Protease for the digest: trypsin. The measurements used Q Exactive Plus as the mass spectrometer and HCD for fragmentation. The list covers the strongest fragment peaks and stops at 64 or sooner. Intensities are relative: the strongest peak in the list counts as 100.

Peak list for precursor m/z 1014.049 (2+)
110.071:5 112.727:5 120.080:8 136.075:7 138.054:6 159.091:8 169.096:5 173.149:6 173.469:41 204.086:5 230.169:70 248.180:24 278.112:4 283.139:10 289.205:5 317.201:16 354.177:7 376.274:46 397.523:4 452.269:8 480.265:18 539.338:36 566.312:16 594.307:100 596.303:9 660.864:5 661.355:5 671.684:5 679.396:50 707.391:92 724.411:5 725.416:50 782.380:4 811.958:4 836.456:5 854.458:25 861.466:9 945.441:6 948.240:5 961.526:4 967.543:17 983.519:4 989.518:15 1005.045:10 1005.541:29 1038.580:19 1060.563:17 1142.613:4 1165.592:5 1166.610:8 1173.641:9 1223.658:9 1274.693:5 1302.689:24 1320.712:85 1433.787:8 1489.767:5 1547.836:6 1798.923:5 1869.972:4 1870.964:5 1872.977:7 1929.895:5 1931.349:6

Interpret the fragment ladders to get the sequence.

For the precursor at m/z 1014.049 in charge state 2+, the neutral mass is 2026.083 Da.

y-ion ladder, read starting at the C-terminus, from H2O plus a proton (19.018):
y1 376.274: +357.256 = K(+229.16)
y2 539.338: +163.064 = Y
y3 725.416: +186.078 = W
y4 854.458: +129.042 = E
y5 967.543: +113.085 = L/I
y6 1038.580: +71.037 = A
y8 1223.658: +185.078 = a gap that fits A + N, or G + Q (order open)
y9 1320.712: +97.054 = P
y10 1433.787: +113.075 = L/I
y11 1547.836: +114.049 = N
Remaining mass between the last y ion and MH+: 479.25 = a gap that fits S + Y, after taking off the terminal +229.16 (order open)

Stepping through the b ions from the N-terminus, beginning from a proton (1.007):
b1 317.201: +316.194 = S with the terminal +229.16
b2 480.265: +163.064 = Y
b3 594.307: +114.042 = N
b4 707.391: +113.084 = L/I
b6 861.466: +154.075 = a gap that fits G + P (order open)
b7 989.518: +128.052 = Q
b8 1060.563: +71.045 = A
b9 1173.641: +113.078 = L/I
b10 1302.689: +129.048 = E
What remains between the final b ion and the whole peptide (MH+, less water)? 706.39 = an open gap

From b 861.466, y 1223.658 and the neutral mass: 57.03 = G

Spectrum assigned to [TMT6plex]-SYNLPGQALEWYK[TMT6plex] (calc. 2026.093 Da). The ladders do not distinguish L from I.

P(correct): 99%
Peak annotations:
mz,ion
136.075,immonium Y
159.091,immonium W
230.169,whole tag
278.112,internal-YN
283.139,internal-PGQ
289.205,a1
317.201,b1
354.177,internal-PGQA
376.274,y1
452.269,a2
480.265,b2
539.338,y2
566.312,a3
594.307,b3
596.303,internal-PGQALE
660.864,y9²⁺
679.396,a4
707.391,b4
725.416,y3
854.458,y4
861.466,b6
961.526,a7
967.543,y5
989.518,b7
1005.045,p-H2O²⁺
1005.541,p-NH3²⁺
1038.580,y6
1060.563,b8
1173.641,b9
1223.658,y8
1274.693,a10
1302.689,b10
1320.712,y9
1433.787,y10
1547.836,y11